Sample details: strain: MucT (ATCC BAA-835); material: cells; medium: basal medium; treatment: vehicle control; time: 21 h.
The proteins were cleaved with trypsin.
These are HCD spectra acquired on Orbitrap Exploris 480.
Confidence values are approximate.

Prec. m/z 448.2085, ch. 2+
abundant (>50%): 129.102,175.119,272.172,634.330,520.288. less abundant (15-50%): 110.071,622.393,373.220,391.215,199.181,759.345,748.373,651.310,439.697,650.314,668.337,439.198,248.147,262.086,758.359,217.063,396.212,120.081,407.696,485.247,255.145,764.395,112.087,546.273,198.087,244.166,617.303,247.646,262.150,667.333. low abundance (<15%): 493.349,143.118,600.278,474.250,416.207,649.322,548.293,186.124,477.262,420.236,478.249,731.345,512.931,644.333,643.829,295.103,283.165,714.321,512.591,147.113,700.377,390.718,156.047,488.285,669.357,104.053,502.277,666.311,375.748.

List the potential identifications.
- M[Oxidation]NNFTPR - almost certain

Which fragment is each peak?
m/z 104.05: imm(M)
m/z 112.09: imm(R-NH3)
m/z 120.08: imm(F)
m/z 175.12: y1
m/z 198.09: b2-CH4SO
m/z 255.15: y2-NH3
m/z 262.09: b2
m/z 272.17: y2
m/z 373.22: y3
m/z 416.21: p-CH4SO^2+
m/z 439.70: p-NH3^2+
m/z 502.28: y4-H2O
m/z 520.29: y4
m/z 617.30: y5-NH3
m/z 634.33: y5
m/z 731.35: y6-NH3
m/z 748.37: y6

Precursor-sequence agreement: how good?
Calculation gives m/z 448.2082, hence an error of +0.7 ppm.

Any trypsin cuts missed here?
Missed cleavages: none.